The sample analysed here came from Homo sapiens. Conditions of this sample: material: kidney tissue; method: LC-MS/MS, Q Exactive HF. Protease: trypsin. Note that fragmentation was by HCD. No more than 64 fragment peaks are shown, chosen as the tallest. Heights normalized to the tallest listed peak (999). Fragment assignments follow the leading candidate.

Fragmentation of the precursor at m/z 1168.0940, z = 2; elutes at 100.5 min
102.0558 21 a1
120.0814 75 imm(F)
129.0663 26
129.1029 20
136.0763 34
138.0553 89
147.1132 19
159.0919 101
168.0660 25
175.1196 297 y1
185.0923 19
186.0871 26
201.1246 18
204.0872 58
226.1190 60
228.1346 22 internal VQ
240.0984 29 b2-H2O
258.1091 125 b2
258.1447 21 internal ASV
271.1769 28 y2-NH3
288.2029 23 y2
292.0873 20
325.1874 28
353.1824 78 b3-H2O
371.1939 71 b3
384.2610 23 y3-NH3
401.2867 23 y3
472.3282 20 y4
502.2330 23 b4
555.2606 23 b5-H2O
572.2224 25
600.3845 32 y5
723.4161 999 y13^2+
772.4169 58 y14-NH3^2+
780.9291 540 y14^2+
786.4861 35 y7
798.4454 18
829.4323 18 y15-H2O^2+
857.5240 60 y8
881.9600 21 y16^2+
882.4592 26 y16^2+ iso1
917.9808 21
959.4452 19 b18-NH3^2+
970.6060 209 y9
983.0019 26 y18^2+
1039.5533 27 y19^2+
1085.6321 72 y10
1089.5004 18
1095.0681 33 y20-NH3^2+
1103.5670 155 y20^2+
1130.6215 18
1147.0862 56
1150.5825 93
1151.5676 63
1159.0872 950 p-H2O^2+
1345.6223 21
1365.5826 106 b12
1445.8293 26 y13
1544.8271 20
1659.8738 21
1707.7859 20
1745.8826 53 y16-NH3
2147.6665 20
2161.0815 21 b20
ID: EQLMASDDFGRDLASVQALLR, 99%
Theoretical neutral mass: 2334.1638 Da
Mass error: +4.1 ppm
Bonds covered: 16 of 20
Species: Homo sapiens
Neutral mass: 2334.173 Da
Order taken from the database: S6-D7, F9-R11, S15-V16